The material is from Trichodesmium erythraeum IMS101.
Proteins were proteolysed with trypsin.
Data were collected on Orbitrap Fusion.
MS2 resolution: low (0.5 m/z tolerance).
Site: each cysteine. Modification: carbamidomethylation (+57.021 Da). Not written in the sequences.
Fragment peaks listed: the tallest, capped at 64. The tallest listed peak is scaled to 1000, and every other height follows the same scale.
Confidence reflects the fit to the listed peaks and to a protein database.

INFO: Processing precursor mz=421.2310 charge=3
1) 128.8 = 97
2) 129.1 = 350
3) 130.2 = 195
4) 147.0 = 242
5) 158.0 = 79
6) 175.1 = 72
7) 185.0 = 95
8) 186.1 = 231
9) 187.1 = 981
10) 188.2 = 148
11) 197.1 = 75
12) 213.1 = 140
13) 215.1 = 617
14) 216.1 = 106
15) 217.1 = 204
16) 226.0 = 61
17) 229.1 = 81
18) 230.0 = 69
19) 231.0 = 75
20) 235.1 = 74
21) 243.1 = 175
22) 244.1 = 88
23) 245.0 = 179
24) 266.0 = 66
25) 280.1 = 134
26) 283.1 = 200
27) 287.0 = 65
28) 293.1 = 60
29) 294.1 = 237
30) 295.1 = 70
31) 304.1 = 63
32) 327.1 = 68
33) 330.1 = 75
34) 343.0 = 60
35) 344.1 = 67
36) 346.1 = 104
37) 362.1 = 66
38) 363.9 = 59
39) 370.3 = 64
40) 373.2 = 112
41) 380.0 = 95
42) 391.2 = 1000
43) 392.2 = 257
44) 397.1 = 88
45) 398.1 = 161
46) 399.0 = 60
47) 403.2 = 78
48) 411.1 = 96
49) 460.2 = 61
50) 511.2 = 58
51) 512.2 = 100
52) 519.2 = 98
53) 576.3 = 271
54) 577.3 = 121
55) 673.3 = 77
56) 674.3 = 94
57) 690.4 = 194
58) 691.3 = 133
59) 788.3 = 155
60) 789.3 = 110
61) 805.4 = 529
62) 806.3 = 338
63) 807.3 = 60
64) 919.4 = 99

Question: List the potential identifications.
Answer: LETLDNGKPFK
Confidence in the match: 99%

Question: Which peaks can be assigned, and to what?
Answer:
* 147.0 = y1 +K
* 294.1 = y2 +F
* 391.2 = y3 +P
* 519.2 = y4 +K
* 576.3 = y5 +G
* 690.4 = y6 +N
* 346.1 = y6++
* 805.4 = y7 +D
* 403.2 = y7++
* 243.1 = b2 +LE
* 344.1 = b3 +T
* 129.1 = y1-H2O
* 373.2 = y3-H2O
* 673.3 = y6-NH3
* 788.3 = y7-NH3
* 215.1 = a2
* 392.2 = y3 isotope
* 577.3 = y5 isotope
* 806.3 = y7 isotope